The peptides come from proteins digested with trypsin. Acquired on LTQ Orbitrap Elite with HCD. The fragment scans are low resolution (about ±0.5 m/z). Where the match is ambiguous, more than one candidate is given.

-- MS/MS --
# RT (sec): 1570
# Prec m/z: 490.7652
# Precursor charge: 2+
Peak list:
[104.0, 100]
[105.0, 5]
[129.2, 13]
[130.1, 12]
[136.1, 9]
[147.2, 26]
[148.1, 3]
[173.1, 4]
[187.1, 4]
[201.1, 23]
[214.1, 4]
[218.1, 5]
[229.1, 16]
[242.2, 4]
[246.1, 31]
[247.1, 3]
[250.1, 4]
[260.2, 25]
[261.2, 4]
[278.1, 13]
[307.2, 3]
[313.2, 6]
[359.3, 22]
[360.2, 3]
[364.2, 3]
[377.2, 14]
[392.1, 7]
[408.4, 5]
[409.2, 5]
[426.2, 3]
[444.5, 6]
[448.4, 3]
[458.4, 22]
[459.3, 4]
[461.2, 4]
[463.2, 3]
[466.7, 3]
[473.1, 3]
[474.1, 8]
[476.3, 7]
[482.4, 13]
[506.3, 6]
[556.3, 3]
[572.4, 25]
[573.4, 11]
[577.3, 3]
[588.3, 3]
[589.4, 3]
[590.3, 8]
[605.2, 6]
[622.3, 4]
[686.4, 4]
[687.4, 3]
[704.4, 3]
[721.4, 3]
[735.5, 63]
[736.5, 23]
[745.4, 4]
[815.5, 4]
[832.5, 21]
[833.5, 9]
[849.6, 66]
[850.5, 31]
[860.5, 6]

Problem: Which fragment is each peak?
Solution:
ion	m/z
y7	849.6
y6	735.5
b2	246.1
y7 isotope	850.5
y1	147.2
y5	572.4
y2	260.2
y6 isotope	736.5
y3	359.3
y4	458.4
y7-NH3	832.5
b2-NH3	229.1
y1-H2O	129.2
y5 isotope	573.4
y7-NH3 isotope	833.5
imm. Y	136.1
b3-NH3	392.1
b5-NH3	605.2
b4-NH3	506.3
a2	218.1
y4 isotope	459.3
b5	622.3
y2-H2O	242.2
y3 isotope	360.2
b6-NH3	704.4
b6	721.4

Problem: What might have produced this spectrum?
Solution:
* MNYNVVLK	near certain

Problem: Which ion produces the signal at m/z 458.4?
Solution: At m/z 458.4: y4, corresponding to the last 4 residues (VVLK), charge 1+.

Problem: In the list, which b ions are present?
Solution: b2, b5 and b6.